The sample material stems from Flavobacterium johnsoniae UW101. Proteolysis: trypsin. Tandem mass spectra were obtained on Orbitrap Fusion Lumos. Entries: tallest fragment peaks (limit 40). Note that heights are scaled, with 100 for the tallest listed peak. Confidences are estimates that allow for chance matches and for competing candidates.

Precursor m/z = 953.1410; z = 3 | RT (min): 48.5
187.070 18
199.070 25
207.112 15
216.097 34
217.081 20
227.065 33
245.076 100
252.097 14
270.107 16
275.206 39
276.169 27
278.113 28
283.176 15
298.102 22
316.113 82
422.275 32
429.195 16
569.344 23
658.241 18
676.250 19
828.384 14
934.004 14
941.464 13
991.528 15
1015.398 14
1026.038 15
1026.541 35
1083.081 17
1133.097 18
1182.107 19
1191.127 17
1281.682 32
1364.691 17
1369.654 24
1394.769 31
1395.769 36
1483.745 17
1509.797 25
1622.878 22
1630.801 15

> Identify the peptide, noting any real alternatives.
EDAYNTIADELLDIANREEIFFKK [99%]

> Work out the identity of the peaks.
int DA at 187.070; int NT at 216.097; a2 at 217.081; b2-H2O at 227.065; b2 at 245.076; y2 at 275.206; int FK at 276.169; int YN at 278.113; b3-H2O at 298.102; b3 at 316.113; y3 at 422.275; int IADE at 429.195; y4 at 569.344; b6-H2O at 676.250; y17++ at 1026.038; y17++ isotope at 1026.541; y19++ at 1133.097; y10 at 1281.682; y23++ at 1364.691; y11 at 1394.769; y11 isotope at 1395.769; y12 at 1509.797; y13 at 1622.878

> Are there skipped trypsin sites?
2 left uncut: after R17 and K23.

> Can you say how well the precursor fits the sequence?
Taking 953.1467 as the calculated m/z, the error equals -5.9 ppm.

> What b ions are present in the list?
b2 and b3.